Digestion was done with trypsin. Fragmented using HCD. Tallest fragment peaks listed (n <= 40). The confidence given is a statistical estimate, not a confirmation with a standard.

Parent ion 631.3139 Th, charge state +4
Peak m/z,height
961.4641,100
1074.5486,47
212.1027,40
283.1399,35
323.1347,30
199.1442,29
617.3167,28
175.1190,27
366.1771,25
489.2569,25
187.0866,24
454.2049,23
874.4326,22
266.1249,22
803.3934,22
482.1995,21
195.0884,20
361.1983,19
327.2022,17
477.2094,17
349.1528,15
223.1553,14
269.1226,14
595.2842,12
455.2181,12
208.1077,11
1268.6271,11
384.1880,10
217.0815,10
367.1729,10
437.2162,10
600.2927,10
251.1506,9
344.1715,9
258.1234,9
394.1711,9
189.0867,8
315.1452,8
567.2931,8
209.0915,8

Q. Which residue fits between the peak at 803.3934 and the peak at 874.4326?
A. They sit 71.0392 apart, and that matches alanine (A) (residue mass 71.0371).

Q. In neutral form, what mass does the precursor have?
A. Applying (m/z − 1.00728) × 4 yields 2521.226 Da.

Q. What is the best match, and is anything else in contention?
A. VVQPNATAWSEAGHISAWQQWR (confidence 99%)

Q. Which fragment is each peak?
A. {"961.4641": "y7", "1074.5486": "y8", "212.1027": "internal PN", "283.1399": "internal PNA", "199.1442": "b2", "617.3167": "y4", "175.1190": "y1", "489.2569": "y3", "874.4326": "y6", "266.1249": "internal AGH", "803.3934": "y5", "195.0884": "internal GH", "361.1983": "y2", "327.2022": "b3", "223.1553": "internal HI-CO", "1268.6271": "y10", "384.1880": "internal PNAT", "217.0815": "internal SE", "600.2927": "y4-NH3", "251.1506": "internal HI", "344.1715": "y2-NH3", "258.1234": "internal AW", "189.0867": "internal SE-CO", "315.1452": "internal WQ"}